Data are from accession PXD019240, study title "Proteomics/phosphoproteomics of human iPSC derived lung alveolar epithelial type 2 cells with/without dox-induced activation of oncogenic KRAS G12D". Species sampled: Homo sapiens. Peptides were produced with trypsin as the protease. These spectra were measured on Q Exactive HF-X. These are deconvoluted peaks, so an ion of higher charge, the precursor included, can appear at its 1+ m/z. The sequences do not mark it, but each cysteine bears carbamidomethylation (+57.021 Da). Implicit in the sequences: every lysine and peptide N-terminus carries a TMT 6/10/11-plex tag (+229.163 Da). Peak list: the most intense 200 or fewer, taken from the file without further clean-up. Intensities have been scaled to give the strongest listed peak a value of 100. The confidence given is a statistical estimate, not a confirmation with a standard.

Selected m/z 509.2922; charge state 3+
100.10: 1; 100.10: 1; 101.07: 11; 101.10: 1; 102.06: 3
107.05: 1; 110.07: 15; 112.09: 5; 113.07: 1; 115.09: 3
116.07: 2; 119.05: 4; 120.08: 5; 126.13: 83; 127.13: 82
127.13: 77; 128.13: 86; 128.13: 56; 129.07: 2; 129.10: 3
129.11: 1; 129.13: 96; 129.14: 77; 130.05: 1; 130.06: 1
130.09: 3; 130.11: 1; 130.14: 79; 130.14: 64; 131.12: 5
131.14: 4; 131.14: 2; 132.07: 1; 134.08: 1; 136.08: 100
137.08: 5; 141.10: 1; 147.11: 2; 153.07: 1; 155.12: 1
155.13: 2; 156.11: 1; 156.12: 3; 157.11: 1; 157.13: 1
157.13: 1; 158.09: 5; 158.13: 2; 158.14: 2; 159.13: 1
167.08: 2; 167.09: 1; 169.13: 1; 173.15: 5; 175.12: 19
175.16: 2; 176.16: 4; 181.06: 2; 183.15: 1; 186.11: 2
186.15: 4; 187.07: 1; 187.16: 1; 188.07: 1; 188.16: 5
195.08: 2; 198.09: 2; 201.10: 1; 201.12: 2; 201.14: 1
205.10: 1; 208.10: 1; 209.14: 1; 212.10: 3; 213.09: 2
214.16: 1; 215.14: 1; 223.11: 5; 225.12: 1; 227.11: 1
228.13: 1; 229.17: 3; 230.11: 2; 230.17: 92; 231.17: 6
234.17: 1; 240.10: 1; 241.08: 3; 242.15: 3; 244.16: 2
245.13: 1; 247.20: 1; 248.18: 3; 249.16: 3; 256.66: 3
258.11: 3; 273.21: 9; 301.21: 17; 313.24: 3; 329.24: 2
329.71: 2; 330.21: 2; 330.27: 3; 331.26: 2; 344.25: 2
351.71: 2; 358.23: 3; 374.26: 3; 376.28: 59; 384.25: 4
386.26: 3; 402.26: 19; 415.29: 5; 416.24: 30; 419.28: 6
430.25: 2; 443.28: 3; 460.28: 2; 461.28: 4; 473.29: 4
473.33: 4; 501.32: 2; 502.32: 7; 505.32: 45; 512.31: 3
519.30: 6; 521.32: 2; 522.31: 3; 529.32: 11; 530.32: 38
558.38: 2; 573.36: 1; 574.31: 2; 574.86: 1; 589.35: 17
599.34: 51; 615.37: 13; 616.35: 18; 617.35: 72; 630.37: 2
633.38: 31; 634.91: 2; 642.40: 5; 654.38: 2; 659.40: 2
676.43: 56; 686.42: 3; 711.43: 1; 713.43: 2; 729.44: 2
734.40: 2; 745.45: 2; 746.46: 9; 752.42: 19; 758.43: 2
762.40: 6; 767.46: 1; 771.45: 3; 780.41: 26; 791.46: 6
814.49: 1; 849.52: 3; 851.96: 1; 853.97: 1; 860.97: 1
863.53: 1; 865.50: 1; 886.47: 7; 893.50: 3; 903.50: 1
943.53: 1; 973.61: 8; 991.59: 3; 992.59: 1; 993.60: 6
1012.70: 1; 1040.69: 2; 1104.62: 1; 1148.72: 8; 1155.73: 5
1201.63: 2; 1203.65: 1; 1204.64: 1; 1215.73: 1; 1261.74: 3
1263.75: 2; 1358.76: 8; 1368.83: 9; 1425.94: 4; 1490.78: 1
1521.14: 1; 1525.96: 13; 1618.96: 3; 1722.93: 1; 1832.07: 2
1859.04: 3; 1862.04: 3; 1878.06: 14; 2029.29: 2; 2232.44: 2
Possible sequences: {"ATQSYLQEK": "99%"}
Modified residues: only the fixed ones
Theoretical neutral mass: 1524.8554 Da
Mass error: -0.4 ppm
Protein match: YLP motif-containing protein 1 (YLPM1, P49750)
Location: 491-499
Annotation: 376.28 y1+, 505.32 y2+, 633.38 y3+, 746.46 y4+, 301.21 b1+, 402.26 b2+, 530.32 b3+, 617.35 b4+, 780.41 b5+, 893.50 b6+, 244.16 y2-H2O++, 615.37 y3-H2O+, 616.35 y3-NH3+, 729.44 y4-NH3+, 384.25 b2-H2O+, 512.31 b3-H2O+, 599.34 b4-H2O+, 762.40 b5-H2O+, 273.21 a1+, 374.26 a2+, 502.32 a3+, 589.35 a4+, 752.42 a5+, 865.50 a6+, 212.10 int TQ-H2O, 214.16 int LQ-CO, 230.11 int TQ, 240.10 int QE-H2O, 242.15 int LQ, 258.11 int QE, 101.07 imm. Q, 102.06 imm. E, 136.08 imm. Y, 230.17 whole tag, 126.13 reporter ion, 127.13 reporter ion, 127.13 reporter ion, 128.13 reporter ion, 128.13 reporter ion, 129.13 reporter ion, 129.14 reporter ion, 130.14 reporter ion, 130.14 reporter ion, 131.14 reporter ion, 131.14 reporter ion, 137.08 imm. Y iso1, 231.17 whole tag iso1